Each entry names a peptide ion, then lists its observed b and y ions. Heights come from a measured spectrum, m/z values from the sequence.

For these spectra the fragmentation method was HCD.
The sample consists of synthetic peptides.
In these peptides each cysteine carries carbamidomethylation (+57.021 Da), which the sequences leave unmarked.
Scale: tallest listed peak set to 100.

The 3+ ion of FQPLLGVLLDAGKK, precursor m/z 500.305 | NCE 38
147.113 63 y1
276.134 49 b2
332.229 21 y3
403.266 72 y4
518.293 64 y5
631.377 59 y6
744.461 59 y7
900.551 89 y9
1013.635 100 y10

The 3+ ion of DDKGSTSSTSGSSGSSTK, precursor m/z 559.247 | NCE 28
147.113 15 y1
231.061 4 b2
248.160 8 y2
327.159 3 y7^2
335.193 4 y3
399.185 6 y9^2
449.709 5 y10^2
479.246 28 y5
503.210 5 b5
566.278 38 y6
604.257 6 b6
653.310 41 y7
691.289 17 b7
710.332 100 y8
778.321 13 b8
797.364 75 y9
879.369 13 b9
898.411 14 y10

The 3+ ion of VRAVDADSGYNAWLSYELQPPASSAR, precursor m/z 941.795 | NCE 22
175.119 1 y1
294.659 1 y6^2
343.185 25 y7^2
420.220 3 y4
574.770 2 b11^2
588.310 5 y6
610.289 6 b12^2
685.363 100 y7
703.328 6 b13^2
727.373 2 b7
759.870 6 b14^2
802.907 1 y14^2
803.386 6 b15^2
813.421 20 y8
884.918 4 b16^2
926.505 11 y9
949.439 19 b17^2
1005.981 9 b18^2
1034.490 3 b10
1055.548 9 y10
1070.011 17 b19^2
1148.533 2 b11
1218.611 4 y11
1219.570 8 b12
1305.643 7 y12
1405.650 5 b13
1418.727 4 y13
1518.734 6 b14

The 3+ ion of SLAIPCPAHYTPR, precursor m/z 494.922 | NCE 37
175.119 3 y1
201.123 70 b2
272.160 38 b3
337.174 18 y5^2
372.693 6 y6^2
373.219 7 y3
385.245 1 b4
421.219 26 y7^2
501.235 19 y8^2
536.283 19 y4
549.761 18 y9^2
606.298 1 b11^2
606.303 1 y10^2
673.342 16 y5
744.379 9 y6
841.432 100 y7
1001.462 9 y8
1098.515 15 y9

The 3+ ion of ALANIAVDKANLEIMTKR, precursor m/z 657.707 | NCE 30
175.119 46 y1
185.128 44 b2
256.166 12 b3
303.214 5 y2
324.697 3 y5^2
370.208 21 b4
404.262 6 y3
483.293 9 b5
535.302 12 y4
602.348 10 y10^2
648.386 27 y5
659.861 22 y11^2
709.395 22 y12^2
744.914 100 y13^2
777.429 16 y6
801.456 30 y14^2
858.477 30 y15^2
890.513 10 y7
893.996 50 y16^2
1004.556 8 y8
1075.593 15 y9

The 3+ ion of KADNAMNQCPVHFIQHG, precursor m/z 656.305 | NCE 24
200.139 12 b2
213.098 58 y2
315.166 17 b3
341.157 7 y3
369.688 30 y6^2
373.169 12 b7^2
437.198 20 b8^2
454.241 12 y4
467.748 35 y8^2
500.246 13 b5
517.213 26 b9^2
547.764 9 y9^2
601.309 29 y5
615.274 5 b11^2
631.287 100 b6
668.814 18 y11^2
683.803 33 b12^2
734.335 27 y12^2
738.368 32 y6
745.330 9 b7
757.337 16 b13^2
769.853 17 y13^2
813.879 24 b14^2
826.875 20 y14^2
873.388 17 b8
877.909 83 b15^2
884.388 29 y15^2
919.907 42 y16^2
934.489 44 y8
1033.419 13 b9
1229.540 5 b11

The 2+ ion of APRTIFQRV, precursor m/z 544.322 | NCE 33
118.086 12 y1
169.097 28 b2
274.187 7 y2
325.198 23 b3
402.246 9 y3
426.246 13 b4
460.277 20 y7^2
485.783 100 b8^2
508.804 21 y8^2
539.330 50 b5
549.314 35 y4
662.398 25 y5
686.398 73 b6
763.446 96 y6
814.457 61 b7

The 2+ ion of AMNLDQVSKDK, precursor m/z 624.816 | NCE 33
147.113 24 y1
203.085 55 b2
262.140 28 y2
317.128 75 b3
390.235 15 y3
430.212 9 b4
466.756 10 y8^2
477.267 52 y4
523.777 54 y9^2
545.239 6 b5
576.335 26 y5
589.298 28 y10^2
704.394 32 y6
772.366 3 b7
819.421 100 y7
932.505 53 y8
1046.548 85 y9
1102.520 8 b10
1177.588 4 y10

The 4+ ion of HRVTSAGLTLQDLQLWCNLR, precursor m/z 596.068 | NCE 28
175.119 4 y1
374.682 11 y5^2
388.888 6 b11^3
402.246 5 y3
411.733 7 b8^2
427.230 11 b12^3
431.224 6 y6^2
462.257 29 b9^2
464.925 4 b13^3
495.253 3 y7^2
518.799 11 b10^2
545.306 3 b15^3
562.277 32 y4
582.828 15 b11^2
640.341 100 b12^2
652.353 5 b6
696.883 22 b13^2
748.356 56 y5
760.913 40 b14^2
817.455 17 b15^2
822.458 9 b8
861.440 32 y6
923.506 4 b9
989.499 18 y7
990.510 10 b17^2
1036.590 4 b10

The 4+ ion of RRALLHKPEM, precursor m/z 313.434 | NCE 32
150.058 43 y1
157.108 12 b2^2
192.627 23 b3^2
249.169 42 b4^2
249.829 16 b6^3
292.528 24 b7^3
305.711 46 b5^2
313.210 31 b2
324.879 15 b8^3
374.240 100 b6^2
376.154 14 y3
438.288 66 b7^2
497.331 14 b4
504.249 10 y4
610.415 29 b5
747.474 14 b6